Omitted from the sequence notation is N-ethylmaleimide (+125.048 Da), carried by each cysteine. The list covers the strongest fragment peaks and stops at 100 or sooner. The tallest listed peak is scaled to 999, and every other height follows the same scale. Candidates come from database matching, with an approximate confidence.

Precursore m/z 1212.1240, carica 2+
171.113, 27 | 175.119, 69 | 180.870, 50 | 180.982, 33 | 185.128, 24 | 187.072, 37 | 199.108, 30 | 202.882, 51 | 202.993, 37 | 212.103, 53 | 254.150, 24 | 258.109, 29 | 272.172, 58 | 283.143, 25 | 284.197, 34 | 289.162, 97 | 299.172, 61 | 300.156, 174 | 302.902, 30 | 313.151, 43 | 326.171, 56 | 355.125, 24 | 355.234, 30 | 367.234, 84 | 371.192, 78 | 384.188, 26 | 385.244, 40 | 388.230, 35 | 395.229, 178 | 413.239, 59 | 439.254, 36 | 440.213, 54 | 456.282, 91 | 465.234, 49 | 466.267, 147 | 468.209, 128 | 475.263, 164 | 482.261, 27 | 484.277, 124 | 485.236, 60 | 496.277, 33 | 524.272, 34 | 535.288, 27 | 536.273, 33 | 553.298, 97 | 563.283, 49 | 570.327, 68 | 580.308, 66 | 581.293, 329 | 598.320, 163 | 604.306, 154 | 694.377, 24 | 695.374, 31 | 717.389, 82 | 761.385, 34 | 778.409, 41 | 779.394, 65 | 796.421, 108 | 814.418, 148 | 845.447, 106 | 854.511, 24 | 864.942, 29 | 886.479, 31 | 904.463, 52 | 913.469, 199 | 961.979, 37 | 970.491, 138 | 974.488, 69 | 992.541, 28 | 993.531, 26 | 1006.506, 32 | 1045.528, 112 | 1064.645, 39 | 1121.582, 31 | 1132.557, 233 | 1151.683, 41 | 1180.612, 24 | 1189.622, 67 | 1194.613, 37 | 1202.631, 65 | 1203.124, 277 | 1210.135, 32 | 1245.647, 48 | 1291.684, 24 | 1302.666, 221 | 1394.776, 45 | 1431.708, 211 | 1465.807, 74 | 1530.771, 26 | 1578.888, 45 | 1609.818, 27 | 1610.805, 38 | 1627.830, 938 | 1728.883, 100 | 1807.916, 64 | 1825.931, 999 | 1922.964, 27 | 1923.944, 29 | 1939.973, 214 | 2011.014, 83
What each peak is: 1825.931 [y17+], 1627.830 [y15+], 581.293 [b6-NH3+], 1203.124 [p-H2O++], 1132.557 [y10+], 1302.666 [y12+], 1939.973 [y18+], 1431.708 [y13+], 913.469 [y17++], 395.229 [b4-H2O+], 300.156 [b3+], 475.263 [y4+], 598.320 [b6+], 604.306 [y5+], 814.418 [y15++], 466.267 [b5-H2O+], 970.491 [y18++], 484.277 [b5+], 1045.528 [y9+], 796.421 [b8+], 845.447 [y7+], 1728.883 [y16+], 289.162 [y2+], 456.282 [a5+], 2011.014 [y19+], 717.389 [y6+], 371.192 [int(EQI)], 175.119 [y1+], 974.488 [y8+], 570.327 [a6+], 580.308 [b6-H2O+], 779.394 [b8-NH3+], 1807.916 [y17-H2O+], 299.172 [int(LAN)], 413.239 [b4+], 326.171 [int(PVE)], 212.103 [int(NP)], 904.463 [y17-H2O++], 1245.647 [y11+], 313.151 [int(NPT)], 778.409 [b8-H2O+], 385.244 [a4+], 1610.805 [y15-NH3+], 187.072 [b2+], 961.979 [y18-NH3++], 388.230 [y3+], 524.272 [int(PTPVE)], 284.197 [int(GLL)], 496.277 [int(PVEGL)], 695.374 [b7+], 1121.582 [b11+], 355.234 [int(GLLA)], 199.108 [int(PT)], 258.109 [int(EQ)], 864.942 [y16++], 992.541 [b10+], 1609.818 [y15-H2O+], 171.113 [int(GL)], 384.188 [int(ANPT)], 1530.771 [y14+], 185.128 [int(LA)], 1291.684 [b13+]
Ranking:
#1 EGLLANPTPVEGLSAEQIESVNR (prob. 99%)
PTMs: none
Elemental formula: C103H171N29O38
Calculated monoisotopic mass: 2422.2340 Da
Matched intensity: 81%
Bonds covered: 21 of 22
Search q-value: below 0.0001
Protein match: Dynein heavy chain, cytoplasmic (Dhc64C, P37276)
Residues: 3898-3920
Organism: Drosophila melanogaster
Order not fixed by the main ion series: E1-G2

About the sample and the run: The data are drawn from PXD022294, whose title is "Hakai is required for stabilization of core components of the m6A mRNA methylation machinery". Source species: Drosophila melanogaster. The sample: strain: S2R+; material: cells; genotype: control knockdown (lacZ dsRNA). The proteins underwent trypsin digestion. Which instrument and fragmentation? Q Exactive Plus and HCD.